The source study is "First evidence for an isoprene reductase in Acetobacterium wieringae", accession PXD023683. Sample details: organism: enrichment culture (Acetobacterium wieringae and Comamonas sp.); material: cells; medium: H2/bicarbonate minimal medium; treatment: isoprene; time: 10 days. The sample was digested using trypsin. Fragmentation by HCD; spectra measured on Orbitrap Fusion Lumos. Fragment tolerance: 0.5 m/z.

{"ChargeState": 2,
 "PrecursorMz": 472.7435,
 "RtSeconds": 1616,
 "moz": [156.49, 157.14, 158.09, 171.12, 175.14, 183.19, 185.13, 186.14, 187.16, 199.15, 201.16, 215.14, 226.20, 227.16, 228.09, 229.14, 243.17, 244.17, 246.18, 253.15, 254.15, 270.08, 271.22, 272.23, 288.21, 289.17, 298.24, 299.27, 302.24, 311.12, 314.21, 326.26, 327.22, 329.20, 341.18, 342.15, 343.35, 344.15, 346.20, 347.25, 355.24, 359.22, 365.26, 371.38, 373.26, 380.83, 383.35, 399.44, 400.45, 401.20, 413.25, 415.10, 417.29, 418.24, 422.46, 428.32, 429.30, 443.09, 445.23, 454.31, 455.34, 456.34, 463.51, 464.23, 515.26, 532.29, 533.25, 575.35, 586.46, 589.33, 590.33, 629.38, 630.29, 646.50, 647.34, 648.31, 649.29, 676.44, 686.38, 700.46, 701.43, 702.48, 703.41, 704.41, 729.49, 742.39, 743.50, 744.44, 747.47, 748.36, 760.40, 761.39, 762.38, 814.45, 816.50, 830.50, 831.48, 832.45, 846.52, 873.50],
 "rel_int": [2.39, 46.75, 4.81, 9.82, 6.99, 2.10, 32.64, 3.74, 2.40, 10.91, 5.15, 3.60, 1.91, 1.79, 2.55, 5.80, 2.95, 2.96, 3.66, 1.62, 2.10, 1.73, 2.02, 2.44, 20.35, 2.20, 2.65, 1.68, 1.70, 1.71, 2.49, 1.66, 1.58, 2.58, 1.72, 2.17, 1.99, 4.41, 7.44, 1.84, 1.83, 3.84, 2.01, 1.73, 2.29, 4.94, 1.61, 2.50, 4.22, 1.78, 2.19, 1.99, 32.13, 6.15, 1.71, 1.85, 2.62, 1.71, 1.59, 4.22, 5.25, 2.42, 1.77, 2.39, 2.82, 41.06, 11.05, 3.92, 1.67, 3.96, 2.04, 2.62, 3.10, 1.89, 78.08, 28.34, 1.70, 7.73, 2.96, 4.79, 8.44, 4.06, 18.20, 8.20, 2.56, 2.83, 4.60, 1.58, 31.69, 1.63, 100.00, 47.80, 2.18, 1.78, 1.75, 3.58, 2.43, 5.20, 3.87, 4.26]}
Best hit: ALLDDAGNR
Estimated confidence: 0.99
PTMs: none | Precursor error: +0.1 ppm | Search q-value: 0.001 | Measured neutral mass: 943.472 Da
Ions assigned:
y1 175.14
y2 289.17
y3 346.20
y4 417.29
y5 532.29
y6 647.34
y7 760.40
y8 873.50
b2 185.13
b3 298.24
b4 413.25
y2-18 271.22
y3-17 329.20
y5-17 515.26
y6-18 629.38
y6-17 630.29
a2 157.14
y4 13C 418.24
y5 13C 533.25
y6 13C 648.31
y7 13C 761.39